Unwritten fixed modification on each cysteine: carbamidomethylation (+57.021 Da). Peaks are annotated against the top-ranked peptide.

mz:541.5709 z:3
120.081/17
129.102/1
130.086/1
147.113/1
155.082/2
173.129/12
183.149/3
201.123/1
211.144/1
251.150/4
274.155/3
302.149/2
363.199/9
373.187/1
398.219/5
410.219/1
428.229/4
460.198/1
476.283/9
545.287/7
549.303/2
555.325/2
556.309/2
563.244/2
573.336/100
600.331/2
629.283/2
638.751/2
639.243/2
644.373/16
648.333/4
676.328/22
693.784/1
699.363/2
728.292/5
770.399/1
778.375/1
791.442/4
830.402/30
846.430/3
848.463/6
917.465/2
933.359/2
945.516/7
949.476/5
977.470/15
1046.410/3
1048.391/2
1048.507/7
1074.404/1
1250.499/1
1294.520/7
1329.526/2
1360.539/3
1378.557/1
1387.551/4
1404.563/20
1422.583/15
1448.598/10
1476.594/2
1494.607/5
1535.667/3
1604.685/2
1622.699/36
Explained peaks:
y1	147.11
y5	549.30
y8	1048.39
y10	1294.52
y11	1422.58
y12	1535.67
b2	201.12
b6	728.29
b8	1074.40
b11	1329.53
b12	1476.59
y1-H2O	129.10
y1-NH3	130.09
y11-H2O	1404.56
a2	173.13
a8	1046.41
a12	1448.60
precursor	1622.70
imm. F	120.08
Rank 1: SIQFVDWCPTGFK plus a calcium ion in place of two protons (+37.947 Da), site not determined
Confidence: strong, 90%
Observed mass: 1621.691 Da

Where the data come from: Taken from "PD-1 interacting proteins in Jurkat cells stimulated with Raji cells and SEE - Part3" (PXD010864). Organism(s): Homo sapiens. Sample details: strain: Jurkat T cells with Raji B cells; material: cell lysate; extract: Strep-Tactin affinity purification of PD-1 complexes. Digestion: trypsin. The mass spectrometer used for acquisition was Orbitrap Fusion Lumos. Fragment peaks have been charge-reduced to 1+ wherever their charge could be determined.